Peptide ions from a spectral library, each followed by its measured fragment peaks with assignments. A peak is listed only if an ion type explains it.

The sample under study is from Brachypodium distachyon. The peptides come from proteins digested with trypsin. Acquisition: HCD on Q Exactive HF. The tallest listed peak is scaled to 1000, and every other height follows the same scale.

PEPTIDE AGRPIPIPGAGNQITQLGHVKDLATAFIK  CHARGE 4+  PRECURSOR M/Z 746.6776
    [120.081]=350 (Imm-F)
    [129.102]=501 (y(1)-H2O)
    [130.086]=46 (y(1)-NH3)
    [147.113]=99 (y(1))
    [155.082]=105 (int. PG)
    [226.119]=82 (int. PGA)
    [260.197]=52 (y(2))
    [283.140]=51 (int. PGAG)
    [285.167]=53 (b(3))
    [296.682]=362 (b(6)++)
    [397.182]=64 (int. PGAGN)
    [407.267]=47 (y(3))
    [467.308]=44 (a(5))
    [495.304]=511 (b(5))
    [525.243]=64 (int. PGAGNQ)
    [615.342]=52 (b(13)++)
    [677.446]=383 (a(7))
    [705.441]=1000 (b(7))
    [760.423]=245 (y(22)+++)
    [821.471]=154 (y(15)++)
    [859.518]=54 (b(9))
    [878.015]=128 (y(16)++)
    [930.547]=43 (b(10))
    [987.572]=46 (b(11))
    [1006.609]=59 (y(9))
    [1027.568]=47 (y(19)++)
    [1091.606]=57 (y(21)++)
    [1140.133]=122 (y(22)++)
    [1299.729]=44 (y(12))
How sure: 0.99

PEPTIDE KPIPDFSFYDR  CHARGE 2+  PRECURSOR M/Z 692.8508
    [120.081]=91 (Imm-F)
    [136.076]=47 (Imm-Y)
    [175.119]=381 (y(1))
    [183.149]=333 (int. PI-CO)
    [208.144]=40 (b(2)-H2O)
    [209.129]=68 (b(2)-NH3)
    [211.144]=119 (int. PI)
    [213.087]=63 (int. PD)
    [226.155]=223 (b(2))
    [276.167]=39 (b(5)++)
    [321.228]=643 (b(3)-H2O)
    [322.208]=96 (b(3)-NH3)
    [339.239]=504 (b(3))
    [523.731]=92 (y(8)++)
    [683.847]=52 (precursor-H2O++)
    [684.339]=74 (precursor-NH3++)
    [687.307]=50 (y(5))
    [834.377]=257 (y(6))
    [949.403]=71 (y(7))
    [1046.460]=1000 (y(8))
    [1159.540]=154 (y(9))
    [1256.595]=208 (y(10))
How sure: 0.99

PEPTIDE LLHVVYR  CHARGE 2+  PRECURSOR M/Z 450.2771
    [110.072]=1000 (Imm-H)
    [136.076]=261 (Imm-Y)
    [158.093]=57 (y(1)-NH3)
    [175.119]=360 (y(1))
    [199.180]=350 (a(2))
    [209.140]=314 (int. HV-CO)
    [223.155]=47 (int. LH-CO)
    [237.134]=272 (int. HV)
    [251.150]=168 (int. LH)
    [321.157]=90 (y(2)-NH3)
    [337.193]=510 (y(5)++)
    [338.181]=85 (y(2))
    [346.224]=55 (b(3)-H2O)
    [364.235]=224 (b(3))
    [393.735]=45 (y(6)++)
    [437.251]=579 (y(3))
    [536.319]=831 (y(4))
    [673.378]=508 (y(5))
How sure: 0.99

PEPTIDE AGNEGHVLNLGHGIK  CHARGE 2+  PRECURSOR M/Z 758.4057
    [110.072]=409 (Imm-H)
    [129.102]=1000 (y(1)-H2O)
    [147.113]=397 (y(1))
    [317.219]=308 (y(3))
    [454.277]=176 (y(4))
    [538.238]=200 (a(6))
    [566.229]=286 (b(6))
    [628.817]=234 (b(13)++)
    [637.308]=186 (a(7))
    [665.300]=253 (b(7))
    [738.419]=183 (y(7))
    [851.506]=428 (y(8))
    [950.578]=280 (y(9))
    [1144.653]=142 (y(11))
How sure: 0.99